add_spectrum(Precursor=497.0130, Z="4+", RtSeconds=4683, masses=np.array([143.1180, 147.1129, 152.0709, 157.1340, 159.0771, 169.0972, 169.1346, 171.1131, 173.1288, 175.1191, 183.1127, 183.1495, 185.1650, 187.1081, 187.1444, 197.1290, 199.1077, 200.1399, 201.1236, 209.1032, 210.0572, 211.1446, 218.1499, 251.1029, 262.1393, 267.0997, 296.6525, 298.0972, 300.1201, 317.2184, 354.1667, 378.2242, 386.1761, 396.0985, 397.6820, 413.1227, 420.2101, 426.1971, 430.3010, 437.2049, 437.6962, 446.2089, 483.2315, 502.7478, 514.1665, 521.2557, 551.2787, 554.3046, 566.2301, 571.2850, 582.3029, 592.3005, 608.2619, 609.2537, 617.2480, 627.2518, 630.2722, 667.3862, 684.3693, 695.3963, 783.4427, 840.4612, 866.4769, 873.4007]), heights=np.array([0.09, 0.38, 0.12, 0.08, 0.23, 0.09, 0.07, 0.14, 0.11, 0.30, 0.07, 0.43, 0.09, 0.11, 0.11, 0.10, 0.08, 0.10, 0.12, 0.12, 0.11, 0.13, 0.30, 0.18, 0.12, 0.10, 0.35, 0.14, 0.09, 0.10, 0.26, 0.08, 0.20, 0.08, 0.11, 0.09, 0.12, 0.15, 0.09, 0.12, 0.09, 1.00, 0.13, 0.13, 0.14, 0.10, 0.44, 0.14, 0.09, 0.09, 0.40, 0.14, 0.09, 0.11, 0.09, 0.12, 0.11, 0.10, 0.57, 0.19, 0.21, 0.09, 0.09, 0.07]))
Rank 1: IGRIEDVTPIPSDC(+57.02)TRR
Confidence: firm, 99%
Modifications: carbamidomethylation on C14
Theoretical neutral mass: 1984.0160 Da
Share of listed intensity explained: 40%
Source protein: Small ribosomal subunit protein uS11 (rps-14, P48150)
Organism: Caenorhabditis elegans
Observed mass: 1984.023 Da
Order not fixed by the main ion series: I1-G2, R3-D6, C14-R16
Fragment annotation: y1 = 175.1191 | y4 = 592.3005 | y4^2+ = 296.6525 | y5^2+ = 354.1667 | y6^2+ = 397.6820 | y7^2+ = 446.2089 | y8^2+ = 502.7478 | y9^2+ = 551.2787 | b2 = 171.1131 | b6 = 684.3693 | b7 = 783.4427 | y7-H2O = 873.4007 | y7-H2O^2+ = 437.2049 | y7-NH3^2+ = 437.6962 | b8-H2O = 866.4769 | a2 = 143.1180 | internal-PSD = 300.1201

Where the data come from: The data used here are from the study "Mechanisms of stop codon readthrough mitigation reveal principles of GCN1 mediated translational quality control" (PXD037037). The study's record names Caenorhabditis elegans and Homo sapiens. enzyme=trypsin. The measurements used Q Exactive HF as the mass spectrometer and HCD for fragmentation.